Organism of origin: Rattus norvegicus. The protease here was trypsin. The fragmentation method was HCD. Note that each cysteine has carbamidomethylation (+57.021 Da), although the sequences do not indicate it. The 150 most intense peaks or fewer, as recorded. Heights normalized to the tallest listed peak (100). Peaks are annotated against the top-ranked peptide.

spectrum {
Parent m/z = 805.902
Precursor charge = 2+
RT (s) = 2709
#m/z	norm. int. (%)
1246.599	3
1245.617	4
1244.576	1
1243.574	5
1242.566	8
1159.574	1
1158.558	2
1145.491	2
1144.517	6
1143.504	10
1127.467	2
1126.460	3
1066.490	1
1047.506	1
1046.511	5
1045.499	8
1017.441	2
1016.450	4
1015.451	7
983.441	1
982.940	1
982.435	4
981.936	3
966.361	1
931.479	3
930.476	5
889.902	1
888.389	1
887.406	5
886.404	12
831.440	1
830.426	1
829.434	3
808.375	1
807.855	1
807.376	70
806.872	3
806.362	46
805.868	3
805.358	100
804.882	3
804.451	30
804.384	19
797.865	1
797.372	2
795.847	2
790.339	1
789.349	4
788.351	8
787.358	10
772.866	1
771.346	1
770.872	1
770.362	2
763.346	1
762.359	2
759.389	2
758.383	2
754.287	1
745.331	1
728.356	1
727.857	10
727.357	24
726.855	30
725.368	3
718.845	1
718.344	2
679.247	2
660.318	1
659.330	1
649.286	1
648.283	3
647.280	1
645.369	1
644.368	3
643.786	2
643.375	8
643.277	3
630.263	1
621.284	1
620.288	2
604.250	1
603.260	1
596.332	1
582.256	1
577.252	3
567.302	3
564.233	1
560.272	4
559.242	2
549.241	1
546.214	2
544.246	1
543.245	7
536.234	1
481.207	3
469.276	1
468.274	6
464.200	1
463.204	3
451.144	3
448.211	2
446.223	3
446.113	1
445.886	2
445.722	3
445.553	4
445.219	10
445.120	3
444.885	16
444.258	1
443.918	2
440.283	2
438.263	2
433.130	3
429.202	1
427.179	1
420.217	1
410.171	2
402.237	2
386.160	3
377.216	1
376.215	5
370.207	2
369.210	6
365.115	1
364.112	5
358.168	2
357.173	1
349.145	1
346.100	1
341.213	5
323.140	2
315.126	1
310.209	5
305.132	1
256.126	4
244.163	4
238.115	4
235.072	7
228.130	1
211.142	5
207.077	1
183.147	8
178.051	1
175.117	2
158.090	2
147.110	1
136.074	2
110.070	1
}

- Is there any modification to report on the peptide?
  None to report.

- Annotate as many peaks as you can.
  y1 +K = 147.110; y2 +P = 244.163; y6 = 660.318; y8 +PE = 886.404; y9 +E = 1015.451; y10 +Q = 1143.504; y11 +V = 1242.566; y13^2 +PI = 726.855; y14^2 +S = 770.362; b3 +ASP = 256.126; b4 +I = 369.210; b5 +V = 468.274; b6 +Q = 596.332; b7 +E = 725.368; y6-17 = 643.277; y7-18 = 771.346; y10-17 = 1126.460; y13-17^2 = 718.344; b3-18 = 238.115; a3 = 228.130; a4 = 341.213; a5 = 440.283; prec-17^2 = 797.372; internal-PIV = 310.209; internal-VQE = 357.173; internal-PEEA = 427.179; internal-PIVQ = 438.263; b5 13C = 469.276; y13-17^2 13C = 718.845; y13^2 13C = 727.357; y13^2 13C2 = 727.857; y13^2 13C3 = 728.356; y8 13C = 887.406; y9 13C = 1016.450; y10-17 13C = 1127.467; y10 13C = 1144.517; y11 13C = 1243.574; y11 13C2 = 1244.576

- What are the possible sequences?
  ASPIVQEPEEASEPK [0.99]

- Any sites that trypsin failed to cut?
  No site was missed.

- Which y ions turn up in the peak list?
  y1, y2, y6, y8, y9, y10, y11, y13 and y14.

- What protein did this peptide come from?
  Ankyrin 2 (Ank2, F1M5N3), residues 3765 to 3779; it is shared, with other genes numbering 1.

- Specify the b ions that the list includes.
  b3, b4, b5, b6 and b7.